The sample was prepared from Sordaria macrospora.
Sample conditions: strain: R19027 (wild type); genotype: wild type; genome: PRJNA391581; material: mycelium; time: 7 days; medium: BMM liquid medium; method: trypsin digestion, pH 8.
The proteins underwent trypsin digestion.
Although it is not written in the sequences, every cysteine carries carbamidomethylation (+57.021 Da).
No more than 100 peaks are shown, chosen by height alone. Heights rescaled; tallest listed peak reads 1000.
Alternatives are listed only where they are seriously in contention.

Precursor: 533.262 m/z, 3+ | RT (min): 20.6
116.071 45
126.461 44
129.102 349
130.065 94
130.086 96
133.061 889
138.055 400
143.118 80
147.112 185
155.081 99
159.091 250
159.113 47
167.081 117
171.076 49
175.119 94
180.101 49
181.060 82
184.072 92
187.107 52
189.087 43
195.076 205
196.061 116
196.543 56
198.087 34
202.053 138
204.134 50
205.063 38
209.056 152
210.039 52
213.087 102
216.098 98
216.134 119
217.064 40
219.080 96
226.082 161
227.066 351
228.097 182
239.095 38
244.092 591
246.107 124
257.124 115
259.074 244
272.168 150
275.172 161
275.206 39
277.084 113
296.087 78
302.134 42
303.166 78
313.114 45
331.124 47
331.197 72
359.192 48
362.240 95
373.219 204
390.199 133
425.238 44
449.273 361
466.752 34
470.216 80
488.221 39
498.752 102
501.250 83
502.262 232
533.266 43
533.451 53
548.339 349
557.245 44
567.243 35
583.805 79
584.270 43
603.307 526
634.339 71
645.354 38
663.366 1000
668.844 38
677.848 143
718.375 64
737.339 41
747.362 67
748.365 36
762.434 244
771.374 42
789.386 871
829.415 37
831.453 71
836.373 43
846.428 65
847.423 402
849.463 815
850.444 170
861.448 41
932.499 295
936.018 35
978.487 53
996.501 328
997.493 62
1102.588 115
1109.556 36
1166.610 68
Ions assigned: 147.112 [y_1+]; 275.206 [y_2+]; 362.240 [y_3+]; 449.273 [y_4+]; 548.339 [y_5+]; 663.366 [y_6+]; 762.434 [y_7+]; 849.463 [y_8+]; 425.238 [y_8++]; 996.501 [y_9+]; 498.752 [y_9++]; 1166.610 [y_11+]; 583.805 [y_11++]; 677.848 [y_13++]; 244.092 [b_2+]; 331.124 [b_3+]; 129.102 [y_1-H2O+]; 130.086 [y_1-NH3+]; 216.134 [y_4-H2O++]; 645.354 [y_6-H2O+]; 831.453 [y_8-H2O+]; 932.499 [y_9-CH4SO+]; 978.487 [y_9-H2O+]; 466.752 [y_9-CH4SO++]; 668.844 [y_13-H2O++]; 226.082 [b_2-H2O+]; 227.066 [b_2-NH3+]; 313.114 [b_3-H2O+]; 584.270 [b_6-H2O+]; 216.098 [a_2+]; 533.266 [prec+++]; 228.097 [internal STG-H2O]; 246.107 [internal STG]; 302.134 [internal SVD]; 303.166 [internal SSK]; 359.192 [internal STGL]
Possible sequences:
* DQSTGLM(ox)SVDVSSKK (firm, 99%)
Mods: oxidation on M7 | Chemical formula: C64H112N18O27S | Intensity explained: 45% | Bonds covered: 12 of 14 | Protein's organism: Sordaria macrospora | Neutral mass: 1596.764 Da | Residues whose order the peaks leave open: D1-Q2, G5-L6